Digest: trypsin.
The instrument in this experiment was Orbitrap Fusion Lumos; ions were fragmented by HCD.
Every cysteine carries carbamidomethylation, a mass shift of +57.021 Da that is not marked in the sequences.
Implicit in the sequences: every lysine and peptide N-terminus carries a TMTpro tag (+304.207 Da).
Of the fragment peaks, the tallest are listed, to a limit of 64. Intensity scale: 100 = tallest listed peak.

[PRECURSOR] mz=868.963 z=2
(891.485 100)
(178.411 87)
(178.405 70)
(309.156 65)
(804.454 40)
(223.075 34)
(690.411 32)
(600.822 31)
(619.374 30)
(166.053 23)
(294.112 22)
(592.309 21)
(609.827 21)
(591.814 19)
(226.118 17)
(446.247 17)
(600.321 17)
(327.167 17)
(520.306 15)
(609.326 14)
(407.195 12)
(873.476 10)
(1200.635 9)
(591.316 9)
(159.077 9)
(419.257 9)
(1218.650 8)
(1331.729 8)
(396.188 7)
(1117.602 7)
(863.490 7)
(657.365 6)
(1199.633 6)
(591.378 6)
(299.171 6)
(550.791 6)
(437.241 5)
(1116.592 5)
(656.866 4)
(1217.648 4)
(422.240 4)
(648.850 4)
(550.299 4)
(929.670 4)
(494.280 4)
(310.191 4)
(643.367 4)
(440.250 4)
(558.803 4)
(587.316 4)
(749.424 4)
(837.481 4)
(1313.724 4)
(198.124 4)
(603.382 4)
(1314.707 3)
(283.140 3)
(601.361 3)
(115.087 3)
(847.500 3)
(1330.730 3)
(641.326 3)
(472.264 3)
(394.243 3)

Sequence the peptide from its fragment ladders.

Precursor m/z 868.963, charge 2+, neutral mass 1735.911 Da.

y ions: C-terminus first, starting mass water plus a proton (19.018):
y1 166.053: +147.035 = M(+15.99)
y2 223.075: +57.022 = G
y3 294.112: +71.037 = A
y4 407.195: +113.083 = L/I
Subtract the last y ion from the whole peptide (MH+): 1329.72 = a gap that this step does not resolve

From the N-terminus, the b series, with one proton (1.007) as its origin:
b1 419.257: +418.250 = N with the terminal +304.21
b2 520.306: +101.049 = T
b3 619.374: +99.068 = V
b4 690.411: +71.037 = A
b5 804.454: +114.043 = N
b6 891.485: +87.031 = S
b8 1116.592: +225.107 = possibly P + Q
b9 1217.648: +101.056 = T
b10 1330.730: +113.082 = L/I

From these steps alone: NTVANS[225.107]TLLAGM(ox). Any L could be I.

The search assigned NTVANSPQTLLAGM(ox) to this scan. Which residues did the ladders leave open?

- PQ: calculated 225.111, observed 225.107
Whole peptide: calculated 1735.910 Da, measured 1735.911.

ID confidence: very high, 99%
Assigned peaks: b6 (891.485), internal PQT-H2O (309.156), b5 (804.454), y2 (223.075), b4 (690.411), b3 (619.374), y1 (166.053), y3 (294.112), internal PQT (327.167), b2 (520.306), y4 (407.195), b6-H2O (873.476), y2-CH4SO (159.077), b1 (419.257), a6 (863.490), b9-H2O (1199.633), a3 (591.378), b8 (1116.592), b9 (1217.648), internal PQTL (440.250), b3-H2O (601.361), b10 (1330.730)